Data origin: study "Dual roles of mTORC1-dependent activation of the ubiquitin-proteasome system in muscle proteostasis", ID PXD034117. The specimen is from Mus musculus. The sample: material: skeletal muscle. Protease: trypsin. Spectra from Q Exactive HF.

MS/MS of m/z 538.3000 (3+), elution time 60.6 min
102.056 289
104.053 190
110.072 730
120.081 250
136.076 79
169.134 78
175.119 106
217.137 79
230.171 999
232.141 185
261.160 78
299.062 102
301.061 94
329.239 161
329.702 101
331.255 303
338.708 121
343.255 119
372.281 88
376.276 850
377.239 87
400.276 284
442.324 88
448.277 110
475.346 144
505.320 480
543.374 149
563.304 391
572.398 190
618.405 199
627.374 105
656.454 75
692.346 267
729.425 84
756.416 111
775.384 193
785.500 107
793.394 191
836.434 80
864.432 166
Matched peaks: 102.056: immonium E; 104.053: immonium M; 120.081: immonium F; 230.171: tag ion; 376.276: y1; 377.239: b1; 448.277: b2; 505.320: y2; 563.304: b3; 618.405: y3; 692.346: b4; 775.384: b5-H2O; 793.394: b5; 836.434: a6; 864.432: b6
First choice: [TMT6plex]-FADETAMLEK[TMT6plex]
Confidence: 0.90
Elemental formula: C66[13C]8H119N13[15N]2O22S
Calculated mass: 1611.8584 Da
Explained intensity: 56%
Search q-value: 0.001
Protein: Prolyl-tRNA synthetase associated domain-containing protein 1 (Prorsd1, Q9D820)
Residues: 89-98